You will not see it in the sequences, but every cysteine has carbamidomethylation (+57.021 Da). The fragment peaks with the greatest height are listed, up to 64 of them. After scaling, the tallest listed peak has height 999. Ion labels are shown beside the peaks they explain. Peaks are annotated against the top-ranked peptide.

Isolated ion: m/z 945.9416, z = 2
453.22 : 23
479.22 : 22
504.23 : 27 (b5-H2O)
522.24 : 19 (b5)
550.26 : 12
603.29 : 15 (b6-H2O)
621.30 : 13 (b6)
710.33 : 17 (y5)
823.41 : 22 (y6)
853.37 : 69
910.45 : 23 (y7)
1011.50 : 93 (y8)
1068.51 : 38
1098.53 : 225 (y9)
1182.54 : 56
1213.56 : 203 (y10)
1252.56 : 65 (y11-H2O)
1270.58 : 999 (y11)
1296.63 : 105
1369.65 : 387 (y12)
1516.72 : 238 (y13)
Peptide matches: {"MAATFVGN(deam)STSIQEMFR": 0.99}
Monoisotopic mass: 1889.8652 Da
Precursor mass error: +1.8 ppm
Intensity explained: 88%
Backbone bonds with an ion: 9 of 16
Order not fixed by the main ion series: M1-T4, Q13-R17

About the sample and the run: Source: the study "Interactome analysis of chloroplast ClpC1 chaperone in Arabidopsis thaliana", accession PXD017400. The sample derives from Arabidopsis thaliana. Conditions of this sample: material: rosette leaf, StrepTactin affinity eluate. The proteins underwent trypsin digestion. The peptides were measured on Q Exactive.